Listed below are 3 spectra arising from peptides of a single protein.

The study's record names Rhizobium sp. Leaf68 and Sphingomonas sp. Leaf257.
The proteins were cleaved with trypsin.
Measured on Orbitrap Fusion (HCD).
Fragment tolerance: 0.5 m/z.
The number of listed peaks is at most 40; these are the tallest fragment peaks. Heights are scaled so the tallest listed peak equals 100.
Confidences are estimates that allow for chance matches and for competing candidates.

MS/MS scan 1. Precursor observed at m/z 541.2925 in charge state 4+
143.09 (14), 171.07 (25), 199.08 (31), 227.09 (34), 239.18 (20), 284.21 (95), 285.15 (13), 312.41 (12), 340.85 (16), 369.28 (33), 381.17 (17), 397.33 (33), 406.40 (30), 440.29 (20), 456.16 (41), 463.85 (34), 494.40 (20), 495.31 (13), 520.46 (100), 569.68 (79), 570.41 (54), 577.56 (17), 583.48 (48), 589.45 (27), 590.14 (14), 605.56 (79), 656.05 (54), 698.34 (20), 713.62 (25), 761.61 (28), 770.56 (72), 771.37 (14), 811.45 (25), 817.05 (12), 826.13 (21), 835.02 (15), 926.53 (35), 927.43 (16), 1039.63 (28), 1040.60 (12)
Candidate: LGLLPEGGDTAVLDLEEHRK
How sure: 0.99
Next best: none
Fragment annotation: y8++ 520.46 | b3 284.21 | y10++ 605.56 | y14++ 770.56 | y11++ 656.05 | y7 926.53 | y7++ 463.85 | b4 397.33 | b8++ or a4 369.28 | y6++ 406.40 | y8 1039.63 | y14-H2O++ 761.61 | y16+++ 589.45 | b2 171.07 | y12++ 713.62 | y6 811.45 | y15-H2O++ 826.13 | y3 440.29 | y5 698.34 | b5 494.40 | b7++ or y5-H2O++ 340.85 | y7 M+1 927.43 | y15++ 835.02 | y8 M+1 1040.60 | b6++ 312.41

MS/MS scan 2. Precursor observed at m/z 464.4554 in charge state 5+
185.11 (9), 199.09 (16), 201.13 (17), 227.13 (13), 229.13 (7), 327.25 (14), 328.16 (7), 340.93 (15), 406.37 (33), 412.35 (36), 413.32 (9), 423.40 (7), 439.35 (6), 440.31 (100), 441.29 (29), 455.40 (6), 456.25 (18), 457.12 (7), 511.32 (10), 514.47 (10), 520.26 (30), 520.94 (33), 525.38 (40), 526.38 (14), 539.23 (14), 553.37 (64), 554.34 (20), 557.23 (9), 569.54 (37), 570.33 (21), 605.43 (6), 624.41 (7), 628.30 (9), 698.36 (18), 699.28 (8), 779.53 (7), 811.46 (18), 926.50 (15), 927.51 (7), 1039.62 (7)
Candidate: RLGLLPEGGDTAVLDLEEHRK
How sure: 0.99
Next best: none
Fragment annotation: y3 or b4 440.31 | b5 553.37 | a5 525.38 | a4 412.35 | y6++ 406.37 | y8++ 520.26 | b5 M+1 554.34 | y5 698.36 | y6 811.46 | y7 926.50 | b3 327.25 | y15+++ 557.23 | y5 M+1 699.28 | y7 M+1 927.51 | y8 1039.62 | b7 779.53 | y10++ 605.43

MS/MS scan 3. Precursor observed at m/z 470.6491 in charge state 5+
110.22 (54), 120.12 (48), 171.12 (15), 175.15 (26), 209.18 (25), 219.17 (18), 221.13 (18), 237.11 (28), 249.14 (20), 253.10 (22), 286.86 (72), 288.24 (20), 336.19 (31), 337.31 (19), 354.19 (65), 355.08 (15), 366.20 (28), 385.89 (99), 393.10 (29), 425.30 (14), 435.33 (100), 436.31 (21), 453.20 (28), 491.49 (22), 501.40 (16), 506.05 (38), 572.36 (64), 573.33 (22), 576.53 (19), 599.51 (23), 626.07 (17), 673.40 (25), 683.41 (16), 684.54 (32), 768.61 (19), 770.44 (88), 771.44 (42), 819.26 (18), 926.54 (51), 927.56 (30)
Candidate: ISEHVFTMLDHIGVPTHFIR
How sure: 0.99
Next best: none
Fragment annotation: y3 435.33 | y6++ 385.89 | y6 770.44 | y4++ 286.86 | y4 572.36 | imm. H 110.22 | y8 926.54 | imm. F 120.12 | y6 M+1 771.44 | y8 M+1 927.56 | y10+++ 393.10 | y1 175.15 | y5 673.40 | y4 M+1 573.33 | y3 M+1 436.31 | y2 288.24 | y13++ 768.61 | y14++ 819.26

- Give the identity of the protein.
  Phosphoribosylaminoimidazole-succinocarboxamide synthase (purC, A0A147I058, Sphingomonas sanguinis).

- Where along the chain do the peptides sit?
  ISEHVFTMLDHIGVPTHFIR (53-72), RLGLLPEGGDTAVLDLEEHRK (235-255), LGLLPEGGDTAVLDLEEHRK (236-255).

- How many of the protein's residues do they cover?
  16% of the protein: 41 of 259 residues.